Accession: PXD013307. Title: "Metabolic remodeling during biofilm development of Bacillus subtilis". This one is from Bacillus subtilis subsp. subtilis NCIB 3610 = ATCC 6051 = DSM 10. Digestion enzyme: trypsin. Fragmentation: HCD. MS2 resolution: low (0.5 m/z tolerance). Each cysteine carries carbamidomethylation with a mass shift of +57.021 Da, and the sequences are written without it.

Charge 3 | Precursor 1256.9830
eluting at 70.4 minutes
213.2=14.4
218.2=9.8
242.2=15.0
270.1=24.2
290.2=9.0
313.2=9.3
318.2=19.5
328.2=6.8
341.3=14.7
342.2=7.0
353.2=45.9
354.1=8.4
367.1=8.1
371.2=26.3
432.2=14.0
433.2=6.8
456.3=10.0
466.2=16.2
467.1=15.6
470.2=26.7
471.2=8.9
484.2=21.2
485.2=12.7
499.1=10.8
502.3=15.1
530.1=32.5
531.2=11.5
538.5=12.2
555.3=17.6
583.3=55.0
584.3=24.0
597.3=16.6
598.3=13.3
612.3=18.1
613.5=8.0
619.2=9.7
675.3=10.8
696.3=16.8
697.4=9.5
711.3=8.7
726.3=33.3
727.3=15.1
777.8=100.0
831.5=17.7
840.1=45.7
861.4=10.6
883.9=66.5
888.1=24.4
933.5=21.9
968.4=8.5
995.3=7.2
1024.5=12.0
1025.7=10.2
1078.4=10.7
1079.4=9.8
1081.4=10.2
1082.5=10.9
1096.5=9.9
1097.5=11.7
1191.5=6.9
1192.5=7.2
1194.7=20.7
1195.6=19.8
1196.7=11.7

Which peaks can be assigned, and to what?
218.2 y2; 432.2 y4; 675.3 y7; 861.4 y8; 1024.5 y9; 777.8 y14^2; 883.9 y16^2; 1096.5 y20^2; 242.2 b3; 341.3 b4; 470.2 b5; 583.3 b6; 968.4 b9; 1081.4 b10; 1194.7 b11; 840.1 b16^2; 313.2 y3-H2O or a4; 471.2 b5+i; 584.3 b6+i

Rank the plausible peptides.
AGLVELPQCLLNPGDTILVPDPGYPDYWSGVTLAK (99%)

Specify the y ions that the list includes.
y2, y4, y7, y8, y9, y14, y16 and y20.